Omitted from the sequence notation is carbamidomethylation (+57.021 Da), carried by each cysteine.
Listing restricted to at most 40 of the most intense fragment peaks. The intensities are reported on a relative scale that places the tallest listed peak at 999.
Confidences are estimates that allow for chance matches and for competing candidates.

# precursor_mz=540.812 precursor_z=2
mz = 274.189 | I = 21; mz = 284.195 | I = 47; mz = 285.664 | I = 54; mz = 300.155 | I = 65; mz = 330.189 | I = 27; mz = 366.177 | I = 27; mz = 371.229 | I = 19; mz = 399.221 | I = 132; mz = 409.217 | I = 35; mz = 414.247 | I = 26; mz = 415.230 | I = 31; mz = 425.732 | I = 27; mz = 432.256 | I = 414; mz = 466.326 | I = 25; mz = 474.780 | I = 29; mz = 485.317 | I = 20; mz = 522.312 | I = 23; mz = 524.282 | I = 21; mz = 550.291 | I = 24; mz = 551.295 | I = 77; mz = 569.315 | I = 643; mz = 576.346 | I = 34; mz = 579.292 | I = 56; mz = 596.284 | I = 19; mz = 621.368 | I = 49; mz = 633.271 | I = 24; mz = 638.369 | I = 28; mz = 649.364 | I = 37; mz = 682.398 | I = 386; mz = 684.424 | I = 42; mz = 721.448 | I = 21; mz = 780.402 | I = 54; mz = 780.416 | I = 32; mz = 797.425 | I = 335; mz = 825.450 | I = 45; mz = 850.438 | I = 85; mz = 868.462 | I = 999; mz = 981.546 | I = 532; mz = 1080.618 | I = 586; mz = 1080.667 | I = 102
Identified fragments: 274.189 -> y2 | 432.256 -> y4 | 569.315 -> y5 | 682.398 -> y6 | 797.425 -> y7 | 868.462 -> y8 | 981.546 -> y9 | 284.195 -> b3 | 399.221 -> b4 | 649.364 -> b6 | 414.247 -> y4-H2O | 415.230 -> y4-NH3 | 780.402 -> y7-NH3 | 425.732 -> y8-H2O^2+ | 371.229 -> a4 | 621.368 -> a6 | 1080.618 -> p | 300.155 -> internal-LAD | 366.177 -> internal-DLH | 409.217 -> internal-LHGT
Suggested sequence: VLADLHGTVR
Certainty: almost certain, 99%
Alternative assignments: nothing close
Modifications: none; Elemental formula: C47H81N15O14; Calculated mass: 1079.6087 Da; Share of listed intensity explained: 85%; Backbone bonds with an ion: 7 of 9; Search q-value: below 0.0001; Species: Caulobacter vibrioides; Residues the ladder does not order: G7-T8, V9-R10

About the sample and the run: The origin of the sample is Caulobacter vibrioides NA1000. Enzyme used for proteolysis: trypsin. MS instrument: timsTOF Pro.